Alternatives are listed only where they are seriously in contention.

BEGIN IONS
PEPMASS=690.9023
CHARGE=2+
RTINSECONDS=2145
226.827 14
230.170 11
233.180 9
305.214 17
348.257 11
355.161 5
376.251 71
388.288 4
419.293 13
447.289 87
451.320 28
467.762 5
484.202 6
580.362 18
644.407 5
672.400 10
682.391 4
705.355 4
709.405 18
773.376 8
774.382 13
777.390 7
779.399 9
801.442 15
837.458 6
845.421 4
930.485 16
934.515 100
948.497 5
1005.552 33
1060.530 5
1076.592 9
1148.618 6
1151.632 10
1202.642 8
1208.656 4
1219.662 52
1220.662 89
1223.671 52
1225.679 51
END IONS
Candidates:
  [+304.2071]-AAPQEEK[+304.2071]: 99%
Chemical formula: C48[13C]14H103N11[15N]4O19
Calculated monoisotopic mass: 1379.7906 Da
Mass error: -0.4 ppm
Share of listed intensity explained: 55%
Bond coverage: 6 of 6
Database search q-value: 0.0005
From protein: Two-component response regulator (Bd0299, Q6MR02)
Organism: Bdellovibrio bacteriovorus
Neutral mass: 1379.790 Da
Order taken from the database: none
Peak assignments:
305.214 tag ion
348.257 a(1)
355.161 int(PQE)
376.251 b(1)
419.293 a(2)
447.289 b(2)
451.320 y(1)
467.762 y(5)++
484.202 int(PQEE)
580.362 y(2)
644.407 a(4)
672.400 b(4)
682.391 precursor-NH3++
709.405 y(3)
801.442 b(5)
837.458 y(4)
930.485 b(6)
934.515 y(5)
1005.552 y(6)

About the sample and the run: organism=Bdellovibrio bacteriovorus HD100. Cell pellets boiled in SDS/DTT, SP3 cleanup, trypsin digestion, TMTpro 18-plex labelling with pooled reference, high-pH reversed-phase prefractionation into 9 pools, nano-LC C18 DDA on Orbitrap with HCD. Experimental condition: strain: HD100 and K-12 MG1655; material: cell pellet; genotype: wild type; medium: Ca/HEPES buffer. Proteins were digested with trypsin. The mass spectrometer used for acquisition was Orbitrap Fusion Lumos.